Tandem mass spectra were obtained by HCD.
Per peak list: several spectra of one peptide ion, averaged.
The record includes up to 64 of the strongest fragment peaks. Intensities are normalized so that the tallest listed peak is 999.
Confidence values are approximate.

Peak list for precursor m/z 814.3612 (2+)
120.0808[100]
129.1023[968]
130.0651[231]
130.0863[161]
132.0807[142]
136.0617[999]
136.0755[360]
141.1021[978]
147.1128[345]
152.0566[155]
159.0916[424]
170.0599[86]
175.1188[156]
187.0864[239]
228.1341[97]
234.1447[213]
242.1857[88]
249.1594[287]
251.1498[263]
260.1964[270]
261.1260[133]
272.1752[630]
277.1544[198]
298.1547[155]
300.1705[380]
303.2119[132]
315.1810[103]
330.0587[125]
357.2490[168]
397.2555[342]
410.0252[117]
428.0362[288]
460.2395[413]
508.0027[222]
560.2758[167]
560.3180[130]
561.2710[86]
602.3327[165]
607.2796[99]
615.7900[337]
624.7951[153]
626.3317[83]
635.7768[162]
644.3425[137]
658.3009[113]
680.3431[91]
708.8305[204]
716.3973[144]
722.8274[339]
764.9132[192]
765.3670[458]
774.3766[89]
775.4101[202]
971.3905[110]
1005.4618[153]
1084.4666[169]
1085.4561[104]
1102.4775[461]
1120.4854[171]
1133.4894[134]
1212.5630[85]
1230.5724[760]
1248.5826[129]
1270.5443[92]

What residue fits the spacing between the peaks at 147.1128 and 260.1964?
The two peaks differ by 113.0836; this matches leucine or isoleucine (L/I), residue mass 113.0841.

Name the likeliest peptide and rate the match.
LWK(+79.97)DDDNTYHLK
Match confidence: 0.99
Not ruled out: none close

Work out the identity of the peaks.
129.10: y1-H2O+, 130.09: y1-NH3+, 136.08: imm. Y, 147.11: y1+, 159.09: imm. W, 242.19: y2-H2O+, 260.20: y2+, 272.18: a2+, 300.17: b2+, 397.26: y3+, 560.32: y4+, 644.34: y5-NH3+, 765.37: precursor-H3PO4++, 775.41: y6+, 1005.46: y8+, 1102.48: y9-H2O+, 1120.49: y9+